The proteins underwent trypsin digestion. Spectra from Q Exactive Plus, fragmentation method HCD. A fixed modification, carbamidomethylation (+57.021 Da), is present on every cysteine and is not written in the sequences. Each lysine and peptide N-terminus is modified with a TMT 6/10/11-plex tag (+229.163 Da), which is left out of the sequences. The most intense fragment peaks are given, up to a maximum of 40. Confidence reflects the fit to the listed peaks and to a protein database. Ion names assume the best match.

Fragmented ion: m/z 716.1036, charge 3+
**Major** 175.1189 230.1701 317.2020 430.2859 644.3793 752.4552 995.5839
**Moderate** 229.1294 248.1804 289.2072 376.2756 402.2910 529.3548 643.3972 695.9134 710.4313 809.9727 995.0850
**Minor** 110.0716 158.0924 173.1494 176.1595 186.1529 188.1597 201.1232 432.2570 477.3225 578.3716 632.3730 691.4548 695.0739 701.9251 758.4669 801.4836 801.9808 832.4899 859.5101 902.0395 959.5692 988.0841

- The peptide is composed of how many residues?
  17 residues.

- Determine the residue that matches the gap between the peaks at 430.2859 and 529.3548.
  Gap: 99.0689 | Match: valine (V) | Residue mass: 99.0684

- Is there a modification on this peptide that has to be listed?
  No, there is none to report.

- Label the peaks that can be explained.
  y(1)-17: 158.0924
y(1): 175.1189
internal SI: 201.1232
y(2)-17: 229.1294
whole tag: 230.1701
a(1): 289.2072
b(1): 317.2020
a(2): 402.2910
b(2): 430.2859
y(4): 432.2570
b(3): 529.3548
y(6): 632.3730
b(4): 643.3972
y(12)^2+: 695.9134
prec-17^3+: 710.4313
y(13)^2+: 752.4552
b(12)^2+: 801.4836
b(12)^2+ isotope: 801.9808
y(8): 832.4899

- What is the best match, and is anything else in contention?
  - SLVNLGGSKSISISVAR - confident

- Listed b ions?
  b1, b2, b3, b4 and b12.